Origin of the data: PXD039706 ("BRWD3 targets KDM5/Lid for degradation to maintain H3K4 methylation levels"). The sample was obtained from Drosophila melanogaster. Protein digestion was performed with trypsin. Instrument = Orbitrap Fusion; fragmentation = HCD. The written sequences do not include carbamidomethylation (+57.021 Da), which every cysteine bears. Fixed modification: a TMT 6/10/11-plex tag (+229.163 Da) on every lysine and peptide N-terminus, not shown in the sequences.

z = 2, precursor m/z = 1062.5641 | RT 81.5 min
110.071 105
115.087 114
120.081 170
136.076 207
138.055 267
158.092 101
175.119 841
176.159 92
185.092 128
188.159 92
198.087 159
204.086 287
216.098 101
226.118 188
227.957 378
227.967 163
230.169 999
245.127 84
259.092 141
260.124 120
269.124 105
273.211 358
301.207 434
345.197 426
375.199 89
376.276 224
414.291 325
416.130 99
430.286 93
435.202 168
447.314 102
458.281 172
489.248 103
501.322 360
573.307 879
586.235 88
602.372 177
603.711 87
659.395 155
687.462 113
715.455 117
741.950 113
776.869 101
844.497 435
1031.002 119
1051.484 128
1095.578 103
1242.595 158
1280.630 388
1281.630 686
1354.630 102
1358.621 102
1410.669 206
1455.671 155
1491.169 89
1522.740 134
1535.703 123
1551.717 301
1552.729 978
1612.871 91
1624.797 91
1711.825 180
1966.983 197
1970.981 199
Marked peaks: 175.12 = y1 +R, 375.20 = y3 +AE, 1280.63 = y11, 1522.74 = y13 +LE, 301.21 = b1 +A, 414.29 = b2 +L, 501.32 = b3 +S, 602.37 = b4 +T, 715.46 = b5 +L, 844.50 = b6 +E, 158.09 = y1-NH3, 273.21 = a1, 687.46 = a5, 120.08 = imm. F, 136.08 = imm. Y, 230.17 = intact tag
Best candidate: ALSTLEPQYVAAFEAER
Estimated confidence: very strong
PTMs: only the fixed ones | Calculated monoisotopic mass: 2123.1102 Da | Mass error: +1.6 ppm | Explained intensity: 36% | Neutral mass: 2123.114 Da